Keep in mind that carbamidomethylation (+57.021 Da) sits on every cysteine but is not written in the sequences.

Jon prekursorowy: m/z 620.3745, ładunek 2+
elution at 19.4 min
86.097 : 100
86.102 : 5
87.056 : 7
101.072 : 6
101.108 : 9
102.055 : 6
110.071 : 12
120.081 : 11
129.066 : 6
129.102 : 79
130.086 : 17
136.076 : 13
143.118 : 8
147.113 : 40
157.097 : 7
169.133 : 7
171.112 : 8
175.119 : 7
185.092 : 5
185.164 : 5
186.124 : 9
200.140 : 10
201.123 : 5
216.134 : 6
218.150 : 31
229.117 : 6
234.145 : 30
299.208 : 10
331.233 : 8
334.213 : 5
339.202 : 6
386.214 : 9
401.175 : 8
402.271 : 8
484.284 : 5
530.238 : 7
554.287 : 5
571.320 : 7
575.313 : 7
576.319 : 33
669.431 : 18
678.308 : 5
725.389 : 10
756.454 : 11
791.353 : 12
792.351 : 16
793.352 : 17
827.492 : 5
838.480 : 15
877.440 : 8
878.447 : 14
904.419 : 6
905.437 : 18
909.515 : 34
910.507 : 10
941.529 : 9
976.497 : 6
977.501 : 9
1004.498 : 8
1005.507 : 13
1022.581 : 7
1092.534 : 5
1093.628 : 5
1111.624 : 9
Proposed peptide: KGINASPGIAIAK
Posterior probability: 0.99
Mods: none | Monoisotopic mass: 1238.7347 Da | Share of listed intensity explained: 58% | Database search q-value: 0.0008 | Observed mass: 1238.734 Da | Stretches of unproven order: K1-G2, P7-G8
Marked peaks: 86.10 -> imm L/I; 87.06 -> imm N; 101.11 -> a1; 129.10 -> y1-18; 130.09 -> y1-17; 143.12 -> internal-GI-28; 147.11 -> y1; 157.10 -> internal-SP-28; 171.11 -> internal-GI; 185.09 -> internal-SP; 186.12 -> b2; 200.14 -> y2-18; 201.12 -> y2-17; 218.15 -> y2; 299.21 -> b3; 331.23 -> y3; 339.20 -> internal-PGIA; 402.27 -> y4; 484.28 -> b5; 554.29 -> b6-17; 571.32 -> b6; 669.43 -> y7; 725.39 -> b8; 756.45 -> y8; 827.49 -> y9; 838.48 -> b9; 909.52 -> b10; 941.53 -> y10; 1093.63 -> b12

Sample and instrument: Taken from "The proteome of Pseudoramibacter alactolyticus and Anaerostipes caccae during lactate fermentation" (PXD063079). Organisms in this study: Anaerostipes caccae and Pseudoramibacter alactolyticus. Sample details: material: cells; time: mid-exponential phase. Digestion was done with trypsin. Instrument and fragmentation method: Q Exactive, HCD.